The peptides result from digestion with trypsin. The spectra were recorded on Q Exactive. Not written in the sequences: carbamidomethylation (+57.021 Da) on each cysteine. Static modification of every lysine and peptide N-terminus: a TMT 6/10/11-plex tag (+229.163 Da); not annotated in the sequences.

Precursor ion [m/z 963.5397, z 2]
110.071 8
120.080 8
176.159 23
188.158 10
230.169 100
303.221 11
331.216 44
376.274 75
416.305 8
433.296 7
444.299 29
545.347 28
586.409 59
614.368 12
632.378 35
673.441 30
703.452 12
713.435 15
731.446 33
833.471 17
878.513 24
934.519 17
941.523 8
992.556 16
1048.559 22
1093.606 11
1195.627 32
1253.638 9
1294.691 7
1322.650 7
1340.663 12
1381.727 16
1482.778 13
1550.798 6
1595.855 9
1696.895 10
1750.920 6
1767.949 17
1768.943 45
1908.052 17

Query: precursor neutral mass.
1925.065 Da, which is the difference m/z − 1.00728 multiplied by 2.

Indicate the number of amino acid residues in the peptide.
Its length is 13 residues.

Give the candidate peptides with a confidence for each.
TLTSVFNTCSPIK
Match probability: 99%

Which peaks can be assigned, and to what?
230.17  whole tag
376.27  y1
586.41  y3
331.22  b1
632.38  b4
731.45  b5
1195.63  y8
673.44  y4
444.30  b2
545.35  b3
878.51  b6
1048.56  y7
833.47  y5
934.52  y6
1381.73  y10
992.56  b7
713.44  b5-H2O
1482.78  y11
703.45  a5
1340.66  b10
614.37  b4-H2O
303.22  a1
1093.61  b8
1253.64  b9
1595.86  y12
416.31  a2
120.08  immonium F
1322.65  b10-H2O
1294.69  y9
1550.80  b12